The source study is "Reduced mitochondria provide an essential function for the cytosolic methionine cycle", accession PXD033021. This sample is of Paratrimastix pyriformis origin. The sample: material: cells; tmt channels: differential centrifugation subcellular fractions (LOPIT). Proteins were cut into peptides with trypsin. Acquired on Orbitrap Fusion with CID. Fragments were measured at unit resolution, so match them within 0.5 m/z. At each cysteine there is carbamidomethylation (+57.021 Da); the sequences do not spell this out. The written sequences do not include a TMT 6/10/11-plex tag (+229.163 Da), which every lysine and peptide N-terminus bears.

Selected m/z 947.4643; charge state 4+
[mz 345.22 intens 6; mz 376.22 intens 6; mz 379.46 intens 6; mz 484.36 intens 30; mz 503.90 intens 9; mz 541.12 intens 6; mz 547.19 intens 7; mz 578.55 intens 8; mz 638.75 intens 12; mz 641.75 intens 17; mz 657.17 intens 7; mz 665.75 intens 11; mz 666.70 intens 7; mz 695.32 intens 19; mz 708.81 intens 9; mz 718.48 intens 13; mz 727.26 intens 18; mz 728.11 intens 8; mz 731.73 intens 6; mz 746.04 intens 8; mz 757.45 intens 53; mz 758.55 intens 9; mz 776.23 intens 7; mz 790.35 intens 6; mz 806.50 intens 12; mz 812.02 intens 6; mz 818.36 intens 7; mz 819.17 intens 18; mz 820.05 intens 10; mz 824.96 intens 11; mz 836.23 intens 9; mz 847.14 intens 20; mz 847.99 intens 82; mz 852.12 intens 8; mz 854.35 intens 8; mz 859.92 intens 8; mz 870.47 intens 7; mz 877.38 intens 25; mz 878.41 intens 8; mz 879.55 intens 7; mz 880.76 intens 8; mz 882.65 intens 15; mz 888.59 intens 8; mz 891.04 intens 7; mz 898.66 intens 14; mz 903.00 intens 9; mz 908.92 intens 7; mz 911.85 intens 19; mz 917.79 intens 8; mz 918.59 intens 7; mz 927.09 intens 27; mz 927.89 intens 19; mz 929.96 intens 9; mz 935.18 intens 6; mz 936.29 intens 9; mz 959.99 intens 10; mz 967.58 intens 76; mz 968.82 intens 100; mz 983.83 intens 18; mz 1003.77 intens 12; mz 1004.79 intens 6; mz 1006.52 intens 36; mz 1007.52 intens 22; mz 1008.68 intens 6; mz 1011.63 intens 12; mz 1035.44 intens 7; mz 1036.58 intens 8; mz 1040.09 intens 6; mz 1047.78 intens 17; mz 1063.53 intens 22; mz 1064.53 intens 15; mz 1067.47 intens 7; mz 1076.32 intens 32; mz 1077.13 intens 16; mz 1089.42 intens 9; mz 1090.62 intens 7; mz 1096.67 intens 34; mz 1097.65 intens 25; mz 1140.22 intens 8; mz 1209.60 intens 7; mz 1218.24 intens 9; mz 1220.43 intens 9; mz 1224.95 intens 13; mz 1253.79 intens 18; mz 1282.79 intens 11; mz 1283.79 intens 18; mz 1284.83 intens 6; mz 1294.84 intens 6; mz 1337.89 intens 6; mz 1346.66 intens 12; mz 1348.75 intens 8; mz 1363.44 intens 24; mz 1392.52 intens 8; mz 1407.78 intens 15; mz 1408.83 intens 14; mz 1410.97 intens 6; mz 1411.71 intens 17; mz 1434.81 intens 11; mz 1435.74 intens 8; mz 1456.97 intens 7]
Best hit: VAYEGGAEGPSTCSWALQGPGEAWEPLPLSDGLR (0.99)
Modified residues: only the fixed ones | Elemental formula: C165[13C]4H253N42[15N]O54S | Monoisotopic mass: 3785.8198 Da | Error: +2.2 ppm | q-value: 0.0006 | Source protein: Microtubule-associated protein (PAPYR_2666, A0ABQ8UT06) | Location: 813-846 | Neutral mass: 3785.828 Da
Ions assigned:
m/z 345.22: y3
m/z 484.36: y9++
m/z 547.19: y5
m/z 757.45: y7
m/z 758.55: y7 isotope
m/z 806.50: b6
m/z 819.17: y15++
m/z 870.47: y8
m/z 877.38: b7
m/z 878.41: b7 isotope
m/z 967.58: y9
m/z 983.83: b17++
m/z 1003.77: y19++
m/z 1006.52: b8
m/z 1007.52: b8 isotope
m/z 1047.78: b18++
m/z 1063.53: b9
m/z 1064.53: b9 isotope
m/z 1076.32: b19++
m/z 1096.67: y10 or y20++
m/z 1140.22: y21++
m/z 1220.43: y22++
m/z 1282.79: y11
m/z 1348.75: b12